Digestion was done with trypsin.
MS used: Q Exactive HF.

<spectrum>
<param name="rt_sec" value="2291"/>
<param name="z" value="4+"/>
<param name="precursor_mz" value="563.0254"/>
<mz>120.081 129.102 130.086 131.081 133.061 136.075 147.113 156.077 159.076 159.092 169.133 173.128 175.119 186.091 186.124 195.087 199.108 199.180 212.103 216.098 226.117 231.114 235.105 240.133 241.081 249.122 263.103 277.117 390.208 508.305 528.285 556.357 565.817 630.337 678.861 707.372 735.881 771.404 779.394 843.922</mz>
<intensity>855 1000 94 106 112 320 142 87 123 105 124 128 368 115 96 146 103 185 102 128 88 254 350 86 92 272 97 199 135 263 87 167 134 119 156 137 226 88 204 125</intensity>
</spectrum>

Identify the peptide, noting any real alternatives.
ASQFEESGGPEDKVRIESQR
Match confidence: 99%
Other contenders: none close

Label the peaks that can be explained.
120.08 imm. F, 175.12 y1, 508.31 y8²⁺, 735.88 y13²⁺, 779.39 y14²⁺, 678.86 y11²⁺, 707.37 y12²⁺, 390.21 y3, 565.82 y9²⁺, 843.92 y15²⁺, 159.08 b2, 630.34 y10²⁺, 131.08 a2, 212.10 internal GGP, 771.40 y6-NH3

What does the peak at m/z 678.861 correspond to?
mz=678.861; ion=y11²⁺; description=the last 11 residues (PEDKVRIESQR), charge 2+

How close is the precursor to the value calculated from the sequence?
The m/z should be 563.0253 in theory, so the error is +0.2 ppm.